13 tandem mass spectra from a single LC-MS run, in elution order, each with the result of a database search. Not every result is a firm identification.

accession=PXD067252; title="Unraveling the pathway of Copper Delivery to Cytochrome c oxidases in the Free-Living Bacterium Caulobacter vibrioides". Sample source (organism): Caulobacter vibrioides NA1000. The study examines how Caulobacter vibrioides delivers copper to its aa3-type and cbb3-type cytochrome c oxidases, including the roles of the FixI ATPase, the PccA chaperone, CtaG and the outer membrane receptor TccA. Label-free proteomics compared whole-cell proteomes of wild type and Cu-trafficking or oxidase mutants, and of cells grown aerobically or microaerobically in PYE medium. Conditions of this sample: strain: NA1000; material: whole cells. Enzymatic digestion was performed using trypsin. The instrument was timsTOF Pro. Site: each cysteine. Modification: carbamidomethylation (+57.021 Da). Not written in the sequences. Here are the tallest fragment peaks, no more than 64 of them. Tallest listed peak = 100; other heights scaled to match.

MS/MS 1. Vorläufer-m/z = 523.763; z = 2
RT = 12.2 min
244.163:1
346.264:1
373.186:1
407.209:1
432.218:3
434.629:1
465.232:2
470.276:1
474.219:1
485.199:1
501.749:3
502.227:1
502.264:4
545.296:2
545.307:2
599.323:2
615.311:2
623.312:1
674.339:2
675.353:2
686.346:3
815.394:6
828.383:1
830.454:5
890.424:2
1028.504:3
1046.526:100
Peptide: SEREAAVER
Posterior probability: 90%
Labelled peaks:
244.163:1 "?"
346.264:1 "?"
373.186:1 "b3"
407.209:1 "y7-NH3 2+"
432.218:3 "?"
434.629:1 "?"
465.232:2 "?"
470.276:1 "?"
474.219:1 "?"
485.199:1 "b4-NH3"
501.749:3 "?"
502.227:1 "b4"
502.264:4 "?"
545.296:2 "?"
545.307:2 "y5"
599.323:2 "?"
615.311:2 "?"
623.312:1 "?"
674.339:2 "y6"
675.353:2 "?"
686.346:3 "?"
815.394:6 "?"
828.383:1 "?"
830.454:5 "y7"
890.424:2 "?"
1028.504:3 "?"
1046.526:100 "precursor"

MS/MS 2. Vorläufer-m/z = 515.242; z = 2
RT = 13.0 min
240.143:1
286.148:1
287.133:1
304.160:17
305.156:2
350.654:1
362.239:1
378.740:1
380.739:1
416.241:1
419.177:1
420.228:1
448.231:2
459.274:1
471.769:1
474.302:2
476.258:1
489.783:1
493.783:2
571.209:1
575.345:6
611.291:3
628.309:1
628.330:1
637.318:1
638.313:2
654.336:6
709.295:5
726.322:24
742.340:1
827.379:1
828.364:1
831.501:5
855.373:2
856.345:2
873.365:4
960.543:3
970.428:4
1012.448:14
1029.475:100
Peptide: RQYYDER
Posterior probability: 99%
Labelled peaks:
240.143:1 "?"
286.148:1 "y2-H2O"
287.133:1 "y2-NH3"
304.160:17 "y2"
305.156:2 "?"
350.654:1 "?"
362.239:1 "?"
378.740:1 "?"
380.739:1 "?"
416.241:1 "?"
419.177:1 "b6-H2O 2+"
420.228:1 "a3"
448.231:2 "b3"
459.274:1 "?"
471.769:1 "?"
474.302:2 "?"
476.258:1 "?"
489.783:1 "?"
493.783:2 "?"
571.209:1 "?"
575.345:6 "?"
611.291:3 "b4"
628.309:1 "?"
628.330:1 "?"
637.318:1 "?"
638.313:2 "?"
654.336:6 "?"
709.295:5 "b5-NH3"
726.322:24 "b5"
742.340:1 "?"
827.379:1 "?"
828.364:1 "?"
831.501:5 "?"
855.373:2 "b6"
856.345:2 "y6-NH3"
873.365:4 "y6"
960.543:3 "?"
970.428:4 "?"
1012.448:14 "?"
1029.475:100 "precursor"

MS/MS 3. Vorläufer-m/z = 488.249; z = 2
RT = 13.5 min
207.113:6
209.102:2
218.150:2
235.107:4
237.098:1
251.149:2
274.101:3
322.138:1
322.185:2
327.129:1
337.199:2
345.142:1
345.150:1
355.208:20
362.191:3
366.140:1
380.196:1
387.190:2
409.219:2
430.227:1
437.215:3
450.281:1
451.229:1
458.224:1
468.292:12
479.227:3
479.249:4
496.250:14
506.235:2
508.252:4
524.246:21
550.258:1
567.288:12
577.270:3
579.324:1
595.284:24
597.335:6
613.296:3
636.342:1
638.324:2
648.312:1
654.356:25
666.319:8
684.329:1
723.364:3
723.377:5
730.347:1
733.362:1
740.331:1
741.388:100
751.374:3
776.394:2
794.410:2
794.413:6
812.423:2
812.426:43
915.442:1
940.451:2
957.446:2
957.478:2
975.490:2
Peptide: YASGELHAK
Posterior probability: 99%
Labelled peaks:
207.113:6 "a2"
209.102:2 "HA internal"
218.150:2 "y2"
235.107:4 "b2"
237.098:1 "?"
251.149:2 "LH internal"
274.101:3 "SGE internal"
322.138:1 "b3"
322.185:2 "LHA internal"
327.129:1 "?"
337.199:2 "y3-H2O"
345.142:1 "ASGE internal"
345.150:1 "?"
355.208:20 "y3"
362.191:3 "y7-H2O 2+"
366.140:1 "?"
380.196:1 "ELH internal"
387.190:2 "?"
409.219:2 "?"
430.227:1 "?"
437.215:3 "GELH internal"
450.281:1 "y4-H2O"
451.229:1 "ELHA internal"
458.224:1 "?"
468.292:12 "y4"
479.227:3 "?"
479.249:4 "?"
496.250:14 "?"
506.235:2 "?"
508.252:4 "?"
524.246:21 "?"
550.258:1 "?"
567.288:12 "?"
577.270:3 "?"
579.324:1 "y5-H2O"
595.284:24 "?"
597.335:6 "y5"
613.296:3 "?"
636.342:1 "y6-H2O"
638.324:2 "?"
648.312:1 "?"
654.356:25 "y6"
666.319:8 "?"
684.329:1 "?"
723.364:3 "?"
723.377:5 "y7-H2O"
730.347:1 "?"
733.362:1 "?"
740.331:1 "b7-H2O"
741.388:100 "y7"
751.374:3 "?"
776.394:2 "?"
794.410:2 "?"
794.413:6 "y8-H2O"
812.423:2 "?"
812.426:43 "y8"
915.442:1 "?"
940.451:2 "?"
957.446:2 "?"
957.478:2 "?"
975.490:2 "precursor"

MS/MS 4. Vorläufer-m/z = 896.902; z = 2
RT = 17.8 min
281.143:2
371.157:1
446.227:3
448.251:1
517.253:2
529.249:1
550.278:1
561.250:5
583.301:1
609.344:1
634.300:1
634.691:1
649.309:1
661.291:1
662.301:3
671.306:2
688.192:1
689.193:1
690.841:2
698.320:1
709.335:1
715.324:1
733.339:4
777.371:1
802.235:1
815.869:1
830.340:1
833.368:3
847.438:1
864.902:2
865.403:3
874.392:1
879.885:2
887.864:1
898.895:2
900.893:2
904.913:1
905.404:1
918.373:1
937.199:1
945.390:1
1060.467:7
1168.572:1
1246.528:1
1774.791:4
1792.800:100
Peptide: TDKTDTAPEGETPM(ox)QR
Posterior probability: 90%
Labelled peaks:
281.143:2 "?"
371.157:1 "?"
446.227:3 "b4"
448.251:1 "?"
517.253:2 "?"
529.249:1 "?"
550.278:1 "?"
561.250:5 "b5"
583.301:1 "?"
609.344:1 "?"
634.300:1 "?"
634.691:1 "?"
649.309:1 "?"
661.291:1 "?"
662.301:3 "b6"
671.306:2 "?"
688.192:1 "?"
689.193:1 "?"
690.841:2 "?"
698.320:1 "?"
709.335:1 "?"
715.324:1 "b7-H2O"
733.339:4 "b7"
777.371:1 "y6"
802.235:1 "?"
815.869:1 "?"
830.340:1 "?"
833.368:3 "?"
847.438:1 "?"
864.902:2 "precursor-CH4SO 2+"
865.403:3 "precursor-CH4SO 2+ M+1"
874.392:1 "?"
879.885:2 "?"
887.864:1 "?"
898.895:2 "?"
900.893:2 "?"
904.913:1 "?"
905.404:1 "?"
918.373:1 "?"
937.199:1 "?"
945.390:1 "?"
1060.467:7 "y9"
1168.572:1 "?"
1246.528:1 "b12"
1774.791:4 "?"
1792.800:100 "precursor"

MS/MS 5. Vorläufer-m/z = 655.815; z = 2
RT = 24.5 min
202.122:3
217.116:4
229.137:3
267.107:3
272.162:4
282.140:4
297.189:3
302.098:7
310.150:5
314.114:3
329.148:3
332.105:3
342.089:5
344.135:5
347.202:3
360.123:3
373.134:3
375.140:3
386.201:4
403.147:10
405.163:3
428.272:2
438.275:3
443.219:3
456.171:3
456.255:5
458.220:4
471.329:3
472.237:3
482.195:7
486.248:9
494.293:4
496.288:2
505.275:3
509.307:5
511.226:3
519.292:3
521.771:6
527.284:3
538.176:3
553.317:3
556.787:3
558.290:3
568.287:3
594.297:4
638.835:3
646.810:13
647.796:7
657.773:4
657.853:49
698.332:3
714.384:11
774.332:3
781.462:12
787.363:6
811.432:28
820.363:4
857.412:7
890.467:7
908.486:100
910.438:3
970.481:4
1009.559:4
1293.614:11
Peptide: ADDTPPNLGDAPK
Posterior probability: 90%
Labelled peaks:
202.122:3 "?"
217.116:4 "?"
229.137:3 "?"
267.107:3 "?"
272.162:4 "?"
282.140:4 "?"
297.189:3 "?"
302.098:7 "b3"
310.150:5 "?"
314.114:3 "?"
329.148:3 "?"
332.105:3 "?"
342.089:5 "?"
344.135:5 "?"
347.202:3 "?"
360.123:3 "?"
373.134:3 "?"
375.140:3 "?"
386.201:4 "?"
403.147:10 "b4"
405.163:3 "?"
428.272:2 "?"
438.275:3 "?"
443.219:3 "?"
456.171:3 "?"
456.255:5 "?"
458.220:4 "?"
471.329:3 "?"
472.237:3 "?"
482.195:7 "b5-H2O"
486.248:9 "?"
494.293:4 "?"
496.288:2 "?"
505.275:3 "y10 2+"
509.307:5 "?"
511.226:3 "?"
519.292:3 "?"
521.771:6 "?"
527.284:3 "?"
538.176:3 "?"
553.317:3 "?"
556.787:3 "?"
558.290:3 "?"
568.287:3 "?"
594.297:4 "?"
638.835:3 "?"
646.810:13 "precursor-H2O 2+"
647.796:7 "?"
657.773:4 "?"
657.853:49 "?"
698.332:3 "?"
714.384:11 "y7"
774.332:3 "?"
781.462:12 "?"
787.363:6 "?"
811.432:28 "y8"
820.363:4 "?"
857.412:7 "?"
890.467:7 "y9-H2O"
908.486:100 "y9"
910.438:3 "?"
970.481:4 "?"
1009.559:4 "?"
1293.614:11 "?"

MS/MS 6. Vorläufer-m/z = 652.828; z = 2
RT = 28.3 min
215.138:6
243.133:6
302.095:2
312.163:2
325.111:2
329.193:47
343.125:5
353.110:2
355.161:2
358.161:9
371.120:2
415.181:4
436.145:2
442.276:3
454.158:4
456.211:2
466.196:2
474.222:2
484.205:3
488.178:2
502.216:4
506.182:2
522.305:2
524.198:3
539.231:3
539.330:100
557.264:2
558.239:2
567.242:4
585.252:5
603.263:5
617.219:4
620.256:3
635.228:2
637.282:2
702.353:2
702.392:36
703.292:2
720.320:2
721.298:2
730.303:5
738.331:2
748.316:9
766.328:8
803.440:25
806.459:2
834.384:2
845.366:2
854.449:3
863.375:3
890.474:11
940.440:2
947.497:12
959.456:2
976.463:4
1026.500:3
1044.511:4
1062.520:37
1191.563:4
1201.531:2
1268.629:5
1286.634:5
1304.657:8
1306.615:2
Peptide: LEDGSTYPIPGR
Posterior probability: 99%
Labelled peaks:
215.138:6 "a2"
243.133:6 "b2"
302.095:2 "?"
312.163:2 "y3-NH3"
325.111:2 "?"
329.193:47 "y3"
343.125:5 "?"
353.110:2 "?"
355.161:2 "?"
358.161:9 "b3"
371.120:2 "?"
415.181:4 "b4"
436.145:2 "?"
442.276:3 "y4"
454.158:4 "?"
456.211:2 "?"
466.196:2 "?"
474.222:2 "a5"
484.205:3 "b5-H2O"
488.178:2 "?"
502.216:4 "b5"
506.182:2 "?"
522.305:2 "y5-NH3"
524.198:3 "?"
539.231:3 "?"
539.330:100 "y5"
557.264:2 "?"
558.239:2 "?"
567.242:4 "?"
585.252:5 "b6-H2O"
603.263:5 "b6"
617.219:4 "?"
620.256:3 "?"
635.228:2 "?"
637.282:2 "?"
702.353:2 "?"
702.392:36 "y6"
703.292:2 "?"
720.320:2 "?"
721.298:2 "?"
730.303:5 "?"
738.331:2 "a7"
748.316:9 "b7-H2O"
766.328:8 "b7"
803.440:25 "y7"
806.459:2 "?"
834.384:2 "?"
845.366:2 "b8-H2O"
854.449:3 "?"
863.375:3 "b8"
890.474:11 "y8"
940.440:2 "?"
947.497:12 "y9"
959.456:2 "?"
976.463:4 "b9"
1026.500:3 "?"
1044.511:4 "y10-H2O"
1062.520:37 "y10"
1191.563:4 "y11"
1201.531:2 "?"
1268.629:5 "?"
1286.634:5 "?"
1304.657:8 "?"
1306.615:2 "?"

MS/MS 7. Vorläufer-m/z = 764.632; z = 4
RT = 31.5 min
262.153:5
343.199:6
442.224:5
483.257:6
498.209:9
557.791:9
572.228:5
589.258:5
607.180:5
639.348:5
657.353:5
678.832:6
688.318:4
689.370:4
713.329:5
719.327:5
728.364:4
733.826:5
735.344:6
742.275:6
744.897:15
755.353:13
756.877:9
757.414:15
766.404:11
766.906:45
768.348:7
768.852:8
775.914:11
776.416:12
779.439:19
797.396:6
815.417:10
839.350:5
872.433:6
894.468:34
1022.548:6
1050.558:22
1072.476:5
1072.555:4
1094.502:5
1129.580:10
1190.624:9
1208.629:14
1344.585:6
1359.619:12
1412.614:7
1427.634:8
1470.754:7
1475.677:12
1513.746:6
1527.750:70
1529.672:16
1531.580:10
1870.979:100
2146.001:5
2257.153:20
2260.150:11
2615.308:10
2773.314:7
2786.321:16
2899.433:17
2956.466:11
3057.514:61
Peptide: VGLGDDNQGDTIPGPTRPNGSIHPSPDTLK
Posterior probability: 90%
Labelled peaks:
262.153:5 "?"
343.199:6 "?"
442.224:5 "b5"
483.257:6 "?"
498.209:9 "?"
557.791:9 "?"
572.228:5 "?"
589.258:5 "?"
607.180:5 "?"
639.348:5 "?"
657.353:5 "?"
678.832:6 "?"
688.318:4 "?"
689.370:4 "?"
713.329:5 "?"
719.327:5 "?"
728.364:4 "?"
733.826:5 "?"
735.344:6 "?"
742.275:6 "?"
744.897:15 "?"
755.353:13 "?"
756.877:9 "?"
757.414:15 "y7"
766.404:11 "?"
766.906:45 "?"
768.348:7 "?"
768.852:8 "?"
775.914:11 "?"
776.416:12 "?"
779.439:19 "?"
797.396:6 "?"
815.417:10 "?"
839.350:5 "b9-NH3"
872.433:6 "?"
894.468:34 "y8"
1022.548:6 "?"
1050.558:22 "?"
1072.476:5 "?"
1072.555:4 "?"
1094.502:5 "?"
1129.580:10 "?"
1190.624:9 "?"
1208.629:14 "?"
1344.585:6 "?"
1359.619:12 "?"
1412.614:7 "?"
1427.634:8 "?"
1470.754:7 "?"
1475.677:12 "?"
1513.746:6 "?"
1527.750:70 "?"
1529.672:16 "?"
1531.580:10 "?"
1870.979:100 "y18"
2146.001:5 "?"
2257.153:20 "y22"
2260.150:11 "?"
2615.308:10 "?"
2773.314:7 "?"
2786.321:16 "y27"
2899.433:17 "y28"
2956.466:11 "y29"
3057.514:61 "?"

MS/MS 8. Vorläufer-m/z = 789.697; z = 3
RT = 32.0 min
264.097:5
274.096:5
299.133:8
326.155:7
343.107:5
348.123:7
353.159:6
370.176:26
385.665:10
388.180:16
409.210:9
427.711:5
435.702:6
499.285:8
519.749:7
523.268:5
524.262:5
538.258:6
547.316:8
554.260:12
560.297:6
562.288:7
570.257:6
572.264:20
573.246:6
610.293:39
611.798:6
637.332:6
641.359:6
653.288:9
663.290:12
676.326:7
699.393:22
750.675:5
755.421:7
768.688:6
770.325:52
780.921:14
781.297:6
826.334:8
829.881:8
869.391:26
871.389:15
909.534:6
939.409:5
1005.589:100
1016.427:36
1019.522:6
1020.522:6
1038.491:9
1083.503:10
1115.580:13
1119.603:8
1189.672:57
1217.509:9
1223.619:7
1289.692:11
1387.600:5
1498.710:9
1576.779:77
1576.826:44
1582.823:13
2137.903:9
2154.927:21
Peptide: VITDAHQTDGLAEM(ox)VCSNSFR
Posterior probability: 90%
Labelled peaks:
264.097:5 "?"
274.096:5 "?"
299.133:8 "?"
326.155:7 "?"
343.107:5 "?"
348.123:7 "AEM(ox) internal"
353.159:6 "?"
370.176:26 "?"
385.665:10 "y6 2+"
388.180:16 "?"
409.210:9 "?"
427.711:5 "?"
435.702:6 "?"
499.285:8 "?"
519.749:7 "b10 2+"
523.268:5 "y4"
524.262:5 "?"
538.258:6 "?"
547.316:8 "?"
554.260:12 "?"
560.297:6 "?"
562.288:7 "?"
570.257:6 "?"
572.264:20 "?"
573.246:6 "y9 2+"
610.293:39 "y5"
611.798:6 "b12 2+"
637.332:6 "b6"
641.359:6 "?"
653.288:9 "?"
663.290:12 "?"
676.326:7 "b13 2+"
699.393:22 "?"
750.675:5 "?"
755.421:7 "?"
768.688:6 "?"
770.325:52 "y6"
780.921:14 "?"
781.297:6 "?"
826.334:8 "?"
829.881:8 "?"
869.391:26 "y7"
871.389:15 "?"
909.534:6 "?"
939.409:5 "?"
1005.589:100 "?"
1016.427:36 "y8"
1019.522:6 "?"
1020.522:6 "?"
1038.491:9 "b10"
1083.503:10 "?"
1115.580:13 "?"
1119.603:8 "?"
1189.672:57 "?"
1217.509:9 "?"
1223.619:7 "?"
1289.692:11 "?"
1387.600:5 "?"
1498.710:9 "b14"
1576.779:77 "?"
1576.826:44 "?"
1582.823:13 "?"
2137.903:9 "y19-NH3"
2154.927:21 "y19"
Probable second peptide in the scan: AGSATPSPPIGPALGQR (2+), giving b5 388.180, b7 572.264, y10 1005.589, y12 1189.672

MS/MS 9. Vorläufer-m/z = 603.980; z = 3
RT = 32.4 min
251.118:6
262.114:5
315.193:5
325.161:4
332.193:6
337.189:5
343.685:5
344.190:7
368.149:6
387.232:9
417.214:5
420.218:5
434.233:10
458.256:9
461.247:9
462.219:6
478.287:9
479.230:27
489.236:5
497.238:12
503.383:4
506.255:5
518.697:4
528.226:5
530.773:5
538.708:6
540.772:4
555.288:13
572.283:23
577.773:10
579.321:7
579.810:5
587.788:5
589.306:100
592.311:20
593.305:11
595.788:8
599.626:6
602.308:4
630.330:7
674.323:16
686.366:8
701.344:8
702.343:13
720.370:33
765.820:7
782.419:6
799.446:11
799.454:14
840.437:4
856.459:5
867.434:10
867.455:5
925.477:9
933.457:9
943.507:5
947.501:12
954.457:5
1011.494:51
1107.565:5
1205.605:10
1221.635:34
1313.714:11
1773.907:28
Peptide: KQFGQPIGSFQLM(ox)QGK
Posterior probability: 99%
Labelled peaks:
251.118:6 "?"
262.114:5 "?"
315.193:5 "?"
325.161:4 "?"
332.193:6 "y3"
337.189:5 "?"
343.685:5 "b6 2+"
344.190:7 "?"
368.149:6 "?"
387.232:9 "?"
417.214:5 "?"
420.218:5 "b8-NH3 2+"
434.233:10 "?"
458.256:9 "?"
461.247:9 "b4"
462.219:6 "?"
478.287:9 "?"
479.230:27 "y4"
489.236:5 "?"
497.238:12 "y9-H2O 2+"
503.383:4 "?"
506.255:5 "y9 2+"
518.697:4 "?"
528.226:5 "?"
530.773:5 "?"
538.708:6 "?"
540.772:4 "?"
555.288:13 "?"
572.283:23 "b5-NH3"
577.773:10 "?"
579.321:7 "?"
579.810:5 "?"
587.788:5 "?"
589.306:100 "b5"
592.311:20 "y5"
593.305:11 "?"
595.788:8 "?"
599.626:6 "?"
602.308:4 "y11-H2O 2+"
630.330:7 "?"
674.323:16 "?"
686.366:8 "b6"
701.344:8 "?"
702.343:13 "?"
720.370:33 "y6"
765.820:7 "?"
782.419:6 "b7-NH3"
799.446:11 "b7"
799.454:14 "?"
840.437:4 "?"
856.459:5 "b8"
867.434:10 "y7"
867.455:5 "?"
925.477:9 "b9-H2O"
933.457:9 "?"
943.507:5 "b9"
947.501:12 "?"
954.457:5 "y8"
1011.494:51 "y9"
1107.565:5 "y10-NH3"
1205.605:10 "?"
1221.635:34 "y11"
1313.714:11 "b12-H2O"
1773.907:28 "?"

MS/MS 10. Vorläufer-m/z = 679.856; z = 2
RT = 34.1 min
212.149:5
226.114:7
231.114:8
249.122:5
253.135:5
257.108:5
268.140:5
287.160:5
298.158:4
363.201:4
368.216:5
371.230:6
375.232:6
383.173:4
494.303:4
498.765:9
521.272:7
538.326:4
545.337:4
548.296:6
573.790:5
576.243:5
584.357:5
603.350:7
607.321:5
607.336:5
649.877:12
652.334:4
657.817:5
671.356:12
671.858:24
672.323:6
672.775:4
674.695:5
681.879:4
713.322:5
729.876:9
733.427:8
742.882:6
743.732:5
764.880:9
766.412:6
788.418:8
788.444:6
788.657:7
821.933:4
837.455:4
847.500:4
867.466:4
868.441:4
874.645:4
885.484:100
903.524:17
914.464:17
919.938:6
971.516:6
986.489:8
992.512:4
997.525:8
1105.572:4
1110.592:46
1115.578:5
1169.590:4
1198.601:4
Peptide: FTPQPGGALDSLR
Posterior probability: 90%
Labelled peaks:
212.149:5 "?"
226.114:7 "?"
231.114:8 "b2-H2O"
249.122:5 "b2"
253.135:5 "?"
257.108:5 "?"
268.140:5 "?"
287.160:5 "?"
298.158:4 "?"
363.201:4 "?"
368.216:5 "?"
371.230:6 "?"
375.232:6 "y3"
383.173:4 "?"
494.303:4 "?"
498.765:9 "y10-NH3 2+"
521.272:7 "?"
538.326:4 "?"
545.337:4 "?"
548.296:6 "?"
573.790:5 "?"
576.243:5 "?"
584.357:5 "?"
603.350:7 "y5"
607.321:5 "?"
607.336:5 "?"
649.877:12 "?"
652.334:4 "?"
657.817:5 "?"
671.356:12 "precursor-NH3 2+"
671.858:24 "?"
672.323:6 "?"
672.775:4 "?"
674.695:5 "?"
681.879:4 "?"
713.322:5 "?"
729.876:9 "?"
733.427:8 "?"
742.882:6 "?"
743.732:5 "?"
764.880:9 "?"
766.412:6 "?"
788.418:8 "y8"
788.444:6 "?"
788.657:7 "?"
821.933:4 "?"
837.455:4 "?"
847.500:4 "?"
867.466:4 "y9-H2O"
868.441:4 "y9-NH3"
874.645:4 "?"
885.484:100 "y9"
903.524:17 "?"
914.464:17 "?"
919.938:6 "?"
971.516:6 "?"
986.489:8 "?"
992.512:4 "?"
997.525:8 "?"
1105.572:4 "?"
1110.592:46 "y11"
1115.578:5 "?"
1169.590:4 "?"
1198.601:4 "?"

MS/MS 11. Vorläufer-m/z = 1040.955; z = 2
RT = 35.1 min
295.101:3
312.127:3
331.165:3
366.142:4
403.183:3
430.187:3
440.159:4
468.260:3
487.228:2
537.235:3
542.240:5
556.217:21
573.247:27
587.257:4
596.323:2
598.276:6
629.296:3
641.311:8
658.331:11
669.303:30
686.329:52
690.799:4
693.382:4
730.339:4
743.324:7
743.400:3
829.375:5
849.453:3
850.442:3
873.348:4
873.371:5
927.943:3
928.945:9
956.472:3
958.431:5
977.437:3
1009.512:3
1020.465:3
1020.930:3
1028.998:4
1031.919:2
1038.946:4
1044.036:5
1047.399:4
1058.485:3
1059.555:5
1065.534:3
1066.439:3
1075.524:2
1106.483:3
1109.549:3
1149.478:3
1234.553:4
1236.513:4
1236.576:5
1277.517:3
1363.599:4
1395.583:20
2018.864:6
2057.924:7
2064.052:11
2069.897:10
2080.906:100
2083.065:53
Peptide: ANGCAVIPCYEDEAGDLAR
Posterior probability: 60%
Labelled peaks:
295.101:3 "?"
312.127:3 "?"
331.165:3 "?"
366.142:4 "?"
403.183:3 "?"
430.187:3 "?"
440.159:4 "?"
468.260:3 "?"
487.228:2 "?"
537.235:3 "?"
542.240:5 "?"
556.217:21 "b6-NH3"
573.247:27 "b6"
587.257:4 "?"
596.323:2 "?"
598.276:6 "?"
629.296:3 "?"
641.311:8 "?"
658.331:11 "a7"
669.303:30 "b7-NH3"
686.329:52 "b7"
690.799:4 "?"
693.382:4 "?"
730.339:4 "?"
743.324:7 "?"
743.400:3 "?"
829.375:5 "y8-NH3"
849.453:3 "?"
850.442:3 "?"
873.348:4 "?"
873.371:5 "?"
927.943:3 "?"
928.945:9 "?"
956.472:3 "?"
958.431:5 "?"
977.437:3 "?"
1009.512:3 "?"
1020.465:3 "?"
1020.930:3 "?"
1028.998:4 "?"
1031.919:2 "?"
1038.946:4 "?"
1044.036:5 "?"
1047.399:4 "?"
1058.485:3 "?"
1059.555:5 "?"
1065.534:3 "?"
1066.439:3 "?"
1075.524:2 "?"
1106.483:3 "b10"
1109.549:3 "?"
1149.478:3 "?"
1234.553:4 "?"
1236.513:4 "?"
1236.576:5 "?"
1277.517:3 "?"
1363.599:4 "?"
1395.583:20 "y12"
2018.864:6 "?"
2057.924:7 "?"
2064.052:11 "?"
2069.897:10 "?"
2080.906:100 "precursor"
2083.065:53 "?"

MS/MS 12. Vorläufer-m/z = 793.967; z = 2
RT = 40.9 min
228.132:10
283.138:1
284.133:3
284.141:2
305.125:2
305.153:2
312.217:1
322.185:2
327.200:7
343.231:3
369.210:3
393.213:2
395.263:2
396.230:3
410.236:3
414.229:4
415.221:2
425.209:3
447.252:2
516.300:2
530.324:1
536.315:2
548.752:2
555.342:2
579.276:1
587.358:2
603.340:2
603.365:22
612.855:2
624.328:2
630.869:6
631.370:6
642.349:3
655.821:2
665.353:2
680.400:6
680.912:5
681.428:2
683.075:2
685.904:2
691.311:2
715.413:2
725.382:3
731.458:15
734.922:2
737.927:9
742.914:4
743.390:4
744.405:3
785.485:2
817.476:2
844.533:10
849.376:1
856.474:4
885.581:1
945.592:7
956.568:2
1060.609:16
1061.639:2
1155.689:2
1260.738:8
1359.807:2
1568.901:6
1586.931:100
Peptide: INVSLDTLKPALFR
Posterior probability: 99%
Labelled peaks:
228.132:10 "b2"
283.138:1 "?"
284.133:3 "?"
284.141:2 "?"
305.125:2 "?"
305.153:2 "?"
312.217:1 "?"
322.185:2 "y2"
327.200:7 "b3"
343.231:3 "TLK internal"
369.210:3 "?"
393.213:2 "?"
395.263:2 "?"
396.230:3 "b4-H2O"
410.236:3 "?"
414.229:4 "b4"
415.221:2 "?"
425.209:3 "?"
447.252:2 "?"
516.300:2 "?"
530.324:1 "?"
536.315:2 "?"
548.752:2 "?"
555.342:2 "?"
579.276:1 "?"
587.358:2 "y10 2+"
603.340:2 "?"
603.365:22 "y5"
612.855:2 "?"
624.328:2 "b6-H2O"
630.869:6 "y11 2+"
631.370:6 "y11 2+ M+1"
642.349:3 "b6"
655.821:2 "?"
665.353:2 "?"
680.400:6 "y12 2+"
680.912:5 "?"
681.428:2 "?"
683.075:2 "?"
685.904:2 "?"
691.311:2 "?"
715.413:2 "?"
725.382:3 "b7-H2O"
731.458:15 "y6"
734.922:2 "?"
737.927:9 "?"
742.914:4 "?"
743.390:4 "b7"
744.405:3 "?"
785.485:2 "?"
817.476:2 "?"
844.533:10 "y7"
849.376:1 "?"
856.474:4 "b8"
885.581:1 "?"
945.592:7 "y8"
956.568:2 "?"
1060.609:16 "y9"
1061.639:2 "?"
1155.689:2 "y10-H2O"
1260.738:8 "y11"
1359.807:2 "y12"
1568.901:6 "?"
1586.931:100 "?"

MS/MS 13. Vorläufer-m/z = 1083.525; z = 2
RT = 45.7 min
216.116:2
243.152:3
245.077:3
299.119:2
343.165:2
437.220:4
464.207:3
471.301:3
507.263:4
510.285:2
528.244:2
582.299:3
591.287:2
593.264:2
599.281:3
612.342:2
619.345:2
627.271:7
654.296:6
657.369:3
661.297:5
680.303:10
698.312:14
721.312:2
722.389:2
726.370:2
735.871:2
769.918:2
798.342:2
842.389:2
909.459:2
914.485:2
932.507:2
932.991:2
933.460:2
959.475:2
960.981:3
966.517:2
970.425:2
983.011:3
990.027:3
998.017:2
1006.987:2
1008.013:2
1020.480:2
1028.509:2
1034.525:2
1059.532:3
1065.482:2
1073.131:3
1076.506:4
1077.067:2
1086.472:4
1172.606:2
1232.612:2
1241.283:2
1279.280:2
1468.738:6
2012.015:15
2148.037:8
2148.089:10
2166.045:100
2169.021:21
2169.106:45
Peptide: TGSAFYAPAESAIAM(ox)ATSYLK
Posterior probability: 90%
Labelled peaks:
216.116:2 "?"
243.152:3 "?"
245.077:3 "?"
299.119:2 "?"
343.165:2 "?"
437.220:4 "?"
464.207:3 "b5"
471.301:3 "?"
507.263:4 "?"
510.285:2 "y4"
528.244:2 "?"
582.299:3 "?"
591.287:2 "?"
593.264:2 "?"
599.281:3 "a6"
612.342:2 "?"
619.345:2 "?"
627.271:7 "b6"
654.296:6 "?"
657.369:3 "?"
661.297:5 "?"
680.303:10 "b7-H2O"
698.312:14 "b7"
721.312:2 "?"
722.389:2 "?"
726.370:2 "y14-NH3 2+"
735.871:2 "?"
769.918:2 "?"
798.342:2 "?"
842.389:2 "?"
909.459:2 "?"
914.485:2 "?"
932.507:2 "?"
932.991:2 "?"
933.460:2 "?"
959.475:2 "?"
960.981:3 "y18 2+"
966.517:2 "?"
970.425:2 "?"
983.011:3 "?"
990.027:3 "?"
998.017:2 "?"
1006.987:2 "?"
1008.013:2 "?"
1020.480:2 "?"
1028.509:2 "?"
1034.525:2 "?"
1059.532:3 "?"
1065.482:2 "?"
1073.131:3 "?"
1076.506:4 "?"
1077.067:2 "?"
1086.472:4 "?"
1172.606:2 "?"
1232.612:2 "?"
1241.283:2 "?"
1279.280:2 "?"
1468.738:6 "y14"
2012.015:15 "?"
2148.037:8 "?"
2148.089:10 "?"
2166.045:100 "?"
2169.021:21 "?"
2169.106:45 "?"